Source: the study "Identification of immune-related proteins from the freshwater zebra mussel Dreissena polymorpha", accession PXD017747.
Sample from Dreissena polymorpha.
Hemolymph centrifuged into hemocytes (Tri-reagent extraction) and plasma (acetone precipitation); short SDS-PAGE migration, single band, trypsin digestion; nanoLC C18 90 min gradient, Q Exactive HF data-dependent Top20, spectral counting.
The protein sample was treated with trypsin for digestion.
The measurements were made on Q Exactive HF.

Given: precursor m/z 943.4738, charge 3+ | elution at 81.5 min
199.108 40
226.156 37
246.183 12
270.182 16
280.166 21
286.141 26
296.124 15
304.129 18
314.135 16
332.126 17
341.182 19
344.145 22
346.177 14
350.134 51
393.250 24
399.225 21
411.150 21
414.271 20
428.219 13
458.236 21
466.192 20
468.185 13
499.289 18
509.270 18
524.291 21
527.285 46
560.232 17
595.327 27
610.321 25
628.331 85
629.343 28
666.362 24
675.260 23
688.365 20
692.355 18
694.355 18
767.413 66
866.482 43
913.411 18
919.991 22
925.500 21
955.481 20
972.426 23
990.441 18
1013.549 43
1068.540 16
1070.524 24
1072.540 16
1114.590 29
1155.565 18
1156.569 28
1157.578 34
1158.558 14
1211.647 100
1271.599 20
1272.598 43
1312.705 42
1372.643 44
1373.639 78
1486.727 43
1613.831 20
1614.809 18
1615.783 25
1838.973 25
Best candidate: EGYLDDPTVPKDSVTPTFVTAAMFVK, 0.99
Mods: none; Theoretical neutral mass: 2827.3990 Da; Precursor error: +0.2 ppm; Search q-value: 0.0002; Precursor neutral mass: 2827.400 Da
Peaks accounted for:
1211.647 → y11
628.331 → int. PKDSVT
767.413 → y7
350.134 → b3
527.285 → int. PKDSV
1013.549 → y9
866.482 → y8
1312.705 → y12
1114.590 → y10
595.327 → y5
1838.973 → y17
393.250 → y3
666.362 → y6
675.260 → b6-H2O
972.426 → b9-H2O
344.145 → int. LDD
919.991 → y17++
524.291 → y4
1613.831 → y15
341.182 → int. PKD
990.441 → b9
332.126 → b3-H2O
560.232 → b5-H2O
314.135 → int. DPT
296.124 → int. DPT-H2O
346.177 → int. PTF
246.183 → y2
Likely also present: IGVELTDSNYVLLC[Carbamidomethyl]MR, 2+, precursor 941.97. Ions: b3 270.182, b4 399.225, y3 466.192, y5 692.355, y8 1068.540, y9 1155.565